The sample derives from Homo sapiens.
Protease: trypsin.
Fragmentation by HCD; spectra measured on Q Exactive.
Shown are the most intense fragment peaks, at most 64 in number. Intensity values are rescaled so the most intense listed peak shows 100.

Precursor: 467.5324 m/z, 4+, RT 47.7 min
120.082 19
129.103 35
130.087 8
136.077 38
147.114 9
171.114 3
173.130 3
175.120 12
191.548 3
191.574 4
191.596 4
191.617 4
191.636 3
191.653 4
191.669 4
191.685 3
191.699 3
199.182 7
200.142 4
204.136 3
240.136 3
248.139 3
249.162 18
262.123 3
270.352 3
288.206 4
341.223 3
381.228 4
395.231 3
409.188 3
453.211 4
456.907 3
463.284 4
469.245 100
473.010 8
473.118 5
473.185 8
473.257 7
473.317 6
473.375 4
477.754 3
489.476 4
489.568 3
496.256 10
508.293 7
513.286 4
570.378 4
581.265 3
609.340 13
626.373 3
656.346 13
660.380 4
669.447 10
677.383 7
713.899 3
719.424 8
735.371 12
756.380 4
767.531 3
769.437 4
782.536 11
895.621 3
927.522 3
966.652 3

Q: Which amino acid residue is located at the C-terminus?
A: Lysine, i.e. K.

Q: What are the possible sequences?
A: QIRDIM(+15.99)QALLVRPLGK [99%]

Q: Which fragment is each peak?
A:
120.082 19 none
129.103 35 y1-H2O
130.087 8 y1-NH3
136.077 38 none
147.114 9 y1
171.114 3 none
173.130 3 none
175.120 12 none
191.548 3 none
191.574 4 none
191.596 4 none
191.617 4 none
191.636 3 none
191.653 4 none
191.669 4 none
191.685 3 none
191.699 3 none
199.182 7 none
200.142 4 none
204.136 3 y2
240.136 3 none
248.139 3 b4-H2O^2
249.162 18 none
262.123 3 none
270.352 3 none
288.206 4 none
341.223 3 none
381.228 4 b3-NH3
395.231 3 none
409.188 3 none
453.211 4 none
456.907 3 none
463.284 4 precursor-NH3^4
469.245 100 none
473.010 8 none
473.118 5 none
473.185 8 none
473.257 7 none
473.317 6 none
473.375 4 none
477.754 3 b8-H2O^2
489.476 4 none
489.568 3 none
496.256 10 b4-NH3
508.293 7 none
513.286 4 b4
570.378 4 y5
581.265 3 none
609.340 13 b5-NH3
626.373 3 b5
656.346 13 none
660.380 4 none
669.447 10 y6
677.383 7 none
713.899 3 none
719.424 8 none
735.371 12 none
756.380 4 b6-NH3
767.531 3 none
769.437 4 none
782.536 11 y7
895.621 3 y8
927.522 3 none
966.652 3 y9

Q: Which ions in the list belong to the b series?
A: b4 and b5.

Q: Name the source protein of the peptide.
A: Telomeric repeat-binding factor 2 (TERF2, Q15554), residues 120 to 135.

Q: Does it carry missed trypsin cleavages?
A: Uncut after R3; total 1.

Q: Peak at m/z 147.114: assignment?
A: m/z 147.114 is due to y1, that is, the last residue (K), charge 1+.